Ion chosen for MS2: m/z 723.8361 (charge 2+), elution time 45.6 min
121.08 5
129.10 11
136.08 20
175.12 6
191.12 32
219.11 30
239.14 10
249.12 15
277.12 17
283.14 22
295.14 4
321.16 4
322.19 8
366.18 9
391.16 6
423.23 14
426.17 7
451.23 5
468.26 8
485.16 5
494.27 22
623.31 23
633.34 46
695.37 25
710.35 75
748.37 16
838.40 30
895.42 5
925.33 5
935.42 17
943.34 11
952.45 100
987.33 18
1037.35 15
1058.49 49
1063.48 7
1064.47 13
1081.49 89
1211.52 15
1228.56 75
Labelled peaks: y1 +R = 175.12 | y2 +F = 322.19 | y3 +T = 423.23 | y4 +A = 494.27 | y5 +E = 623.31 | y6 +S = 710.35 | y7 +Q = 838.40 | y8 +N = 952.45 | y9 +E = 1081.49 | y10 +F = 1228.56 | b2 +AF = 219.11 | b3 +F = 366.18 | y8-NH3 = 935.42 | y9-H2O = 1063.48 | y9-NH3 = 1064.47 | y10-NH3 = 1211.52 | a2 = 191.12 | int(TF) = 249.12 | int(FE) = 277.12 | int(FF) = 295.14 | int(FEN) = 391.16
Candidates, best first:
#1 AFFENQSEATFR: near certain
Modifications: none | Elemental formula: C65H91N17O21 | Calculated mass: 1445.6575 Da | Error: +0.1 ppm | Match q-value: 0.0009 | From protein: Leucyl-cystinyl aminopeptidase (LNPEP, Q9UIQ6) | Position in protein: 985-996 | Protein's organism: Homo sapiens | Neutral mass: 1445.658 Da | Stretches of unproven order: A1-F2

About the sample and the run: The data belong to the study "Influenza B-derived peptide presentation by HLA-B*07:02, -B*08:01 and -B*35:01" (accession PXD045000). Sample source (organism): Homo sapiens. Sample details: strain: C1R.B*07:02; material: B-lymphoblastoid cells; genotype: transfected with HLA-B*07:02; treatment: uninfected; extract: HLA class I peptides immunopurified with W6/32 antibody; fraction: pool 8. The experiment did not involve protease digestion of the sample. Recorded on Q Exactive.